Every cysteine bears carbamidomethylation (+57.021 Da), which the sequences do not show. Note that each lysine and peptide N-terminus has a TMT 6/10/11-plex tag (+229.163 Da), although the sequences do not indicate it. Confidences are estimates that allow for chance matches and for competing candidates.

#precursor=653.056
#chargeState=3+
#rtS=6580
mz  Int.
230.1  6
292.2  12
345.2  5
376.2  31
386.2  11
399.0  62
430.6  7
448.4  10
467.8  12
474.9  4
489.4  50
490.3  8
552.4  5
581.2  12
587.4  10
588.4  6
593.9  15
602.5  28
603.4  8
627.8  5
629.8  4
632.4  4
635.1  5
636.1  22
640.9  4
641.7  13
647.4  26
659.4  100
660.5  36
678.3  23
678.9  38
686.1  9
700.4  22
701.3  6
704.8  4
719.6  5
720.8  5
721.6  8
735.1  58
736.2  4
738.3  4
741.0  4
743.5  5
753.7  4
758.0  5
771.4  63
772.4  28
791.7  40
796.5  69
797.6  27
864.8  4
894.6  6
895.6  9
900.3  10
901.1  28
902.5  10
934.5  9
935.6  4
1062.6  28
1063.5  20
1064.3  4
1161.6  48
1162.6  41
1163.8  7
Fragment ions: y1 376.2; y2 489.4; y3 602.5; y4 659.4; y5 796.5; y5++ 399.0; y6 895.6; y6++ 448.4; y8++ 593.9; y10++ 686.1; b1 345.2; b3 587.4; b4 700.4; b5 771.4; b5++ 386.2; b6 934.5; b6++ 467.8; b7 1062.6; b8 1161.6; b8++ 581.2; b10++ 678.3; b11++ 735.1; b12++ 791.7; b9-H2O++ 640.9; precursor-H2O+++ 647.4; y2 isotope 490.3; y3 isotope 603.4; y4 isotope 660.5; b4 isotope 701.3; b5 isotope 772.4; y5 isotope 797.6; b6 isotope 935.6; b7 isotope 1063.5; b8 isotope 1162.6
Top hit: DLELAYQVHGLLK
Certainty: 99%
PTMs: only the fixed ones
Formula: C85[13C]8H151N19[15N]2O24
Monoisotopic mass: 1956.1450 Da
Cleavages seen: 11 of 12
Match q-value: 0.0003
Protein match: Small ribosomal subunit protein mS39 (PTCD3, Q96EY7)
Taxon: Homo sapiens
Observed mass: 1956.146 Da
Order not fixed by the main ion series: L2-E3

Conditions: organism=Homo sapiens. Recorded for this sample: fraction: 18. The protease used was trypsin. MS instrument: Orbitrap Fusion Lumos | fragmentation: CID. Low-resolution MS/MS; allow 0.5 m/z on fragment masses.